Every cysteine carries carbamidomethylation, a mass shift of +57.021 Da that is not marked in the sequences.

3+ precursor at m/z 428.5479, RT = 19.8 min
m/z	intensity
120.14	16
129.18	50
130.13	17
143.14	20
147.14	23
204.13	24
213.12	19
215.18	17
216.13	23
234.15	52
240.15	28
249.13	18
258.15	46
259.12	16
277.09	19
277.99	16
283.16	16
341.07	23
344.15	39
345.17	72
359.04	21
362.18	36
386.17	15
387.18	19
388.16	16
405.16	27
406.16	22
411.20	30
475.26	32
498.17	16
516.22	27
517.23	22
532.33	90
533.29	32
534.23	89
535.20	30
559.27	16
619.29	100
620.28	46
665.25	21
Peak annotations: imm. F 120.14; y(1) 147.14; y(2)-18 216.13; y(2) 234.15; b(2)-18 240.15; b(2) 258.15; y(3)-17 345.17; y(3) 362.18; b(3)-18 387.18; b(3) or b(7)^2 405.16; y(4) 475.26; b(4)-18 516.22; y(5) 532.33; y(5) M+1 533.29; b(4) 534.23; b(4) M+1 535.20; y(6) 619.29; y(6) M+1 620.28; b(5) 665.25
Best hit: KEFEMSGLQSK
ID confidence: 99%
PTMs: none; Molecular formula: C55H90N14O19S; Precursor error: -0.7 ppm; Matched intensity: 64%; Backbone bonds with an ion: 8 of 10; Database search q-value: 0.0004; Neutral mass: 1282.622 Da

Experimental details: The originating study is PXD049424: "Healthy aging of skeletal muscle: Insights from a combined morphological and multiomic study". The sample was obtained from Homo sapiens. Experimental condition: material: skeletal muscle biopsy; clinical group: healthy (no neuromuscular disorder); extract: whole tissue protein lysate, tryptic digest. Enzyme: trypsin. The peptide ions were fragmented by HCD; the mass spectrometer was Orbitrap Fusion Lumos. The fragment scans are low resolution (about ±0.5 m/z).